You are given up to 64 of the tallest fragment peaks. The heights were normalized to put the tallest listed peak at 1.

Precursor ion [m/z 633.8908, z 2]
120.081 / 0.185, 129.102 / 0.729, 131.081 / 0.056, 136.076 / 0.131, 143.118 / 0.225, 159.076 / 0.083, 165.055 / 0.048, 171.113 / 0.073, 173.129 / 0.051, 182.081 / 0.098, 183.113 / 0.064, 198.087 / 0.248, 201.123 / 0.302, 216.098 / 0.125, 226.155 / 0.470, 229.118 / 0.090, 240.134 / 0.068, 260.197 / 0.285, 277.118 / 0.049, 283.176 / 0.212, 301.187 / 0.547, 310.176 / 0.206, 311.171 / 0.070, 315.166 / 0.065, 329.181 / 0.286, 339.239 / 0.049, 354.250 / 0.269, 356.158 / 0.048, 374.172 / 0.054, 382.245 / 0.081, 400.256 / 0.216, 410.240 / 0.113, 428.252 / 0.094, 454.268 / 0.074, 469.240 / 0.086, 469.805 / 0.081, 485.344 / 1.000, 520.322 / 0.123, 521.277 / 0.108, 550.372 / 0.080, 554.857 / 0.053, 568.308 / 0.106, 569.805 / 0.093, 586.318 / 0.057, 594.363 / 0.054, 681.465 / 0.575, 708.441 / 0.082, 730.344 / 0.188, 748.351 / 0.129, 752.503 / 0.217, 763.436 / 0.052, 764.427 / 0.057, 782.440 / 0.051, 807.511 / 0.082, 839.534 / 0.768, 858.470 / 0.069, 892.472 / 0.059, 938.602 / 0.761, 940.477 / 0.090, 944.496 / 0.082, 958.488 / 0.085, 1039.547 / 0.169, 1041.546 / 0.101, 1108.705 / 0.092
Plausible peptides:
1) GTGIVSAPVPKKL [99%]
Molecular formula: C58H103N15O16
Precursor mass error: -2.9 ppm
Matched intensity: 62%
Bonds covered: 8 of 12
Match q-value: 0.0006
Neutral mass: 1265.767 Da
Cleavage: one end was not made by the enzyme
Order not fixed by the main ion series: G1-T2, P8-V9, P10-K11, K12-L13
Interpreted peaks:
120.081 / 0.185 [unknown], 129.102 / 0.729 [unknown], 131.081 / 0.056 [a2], 136.076 / 0.131 [unknown], 143.118 / 0.225 [internal GI-CO], 159.076 / 0.083 [b2], 165.055 / 0.048 [unknown], 171.113 / 0.073 [internal GI], 173.129 / 0.051 [unknown], 182.081 / 0.098 [unknown], 183.113 / 0.064 [unknown], 198.087 / 0.248 [b3-H2O], 201.123 / 0.302 [unknown], 216.098 / 0.125 [b3], 226.155 / 0.470 [internal PK], 229.118 / 0.090 [unknown], 240.134 / 0.068 [unknown], 260.197 / 0.285 [y2], 277.118 / 0.049 [unknown], 283.176 / 0.212 [unknown], 301.187 / 0.547 [a4], 310.176 / 0.206 [unknown], 311.171 / 0.070 [b4-H2O], 315.166 / 0.065 [unknown], 329.181 / 0.286 [b4], 339.239 / 0.049 [unknown], 354.250 / 0.269 [internal PKK], 356.158 / 0.048 [unknown], 374.172 / 0.054 [unknown], 382.245 / 0.081 [unknown], 400.256 / 0.216 [a5], 410.240 / 0.113 [b5-H2O], 428.252 / 0.094 [b5], 454.268 / 0.074 [unknown], 469.240 / 0.086 [unknown], 469.805 / 0.081 [y9++], 485.344 / 1.000 [y4], 520.322 / 0.123 [unknown], 521.277 / 0.108 [unknown], 550.372 / 0.080 [internal PVPKK], 554.857 / 0.053 [y11++], 568.308 / 0.106 [b7-H2O], 569.805 / 0.093 [unknown], 586.318 / 0.057 [b7], 594.363 / 0.054 [unknown], 681.465 / 0.575 [y6], 708.441 / 0.082 [unknown], 730.344 / 0.188 [unknown], 748.351 / 0.129 [unknown], 752.503 / 0.217 [y7], 763.436 / 0.052 [unknown], 764.427 / 0.057 [b9-H2O], 782.440 / 0.051 [b9], 807.511 / 0.082 [unknown], 839.534 / 0.768 [y8], 858.470 / 0.069 [unknown], 892.472 / 0.059 [unknown], 938.602 / 0.761 [y9], 940.477 / 0.090 [unknown], 944.496 / 0.082 [unknown], 958.488 / 0.085 [unknown], 1039.547 / 0.169 [unknown], 1041.546 / 0.101 [unknown], 1108.705 / 0.092 [y11]

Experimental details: This sample is of Homo sapiens origin. Conditions of this sample: strain: HEK 293T; extract: chymotrypsin digest. Peptides were generated by digestion with chymotrypsin. MS2 spectra: HCD, acquired on Q Exactive.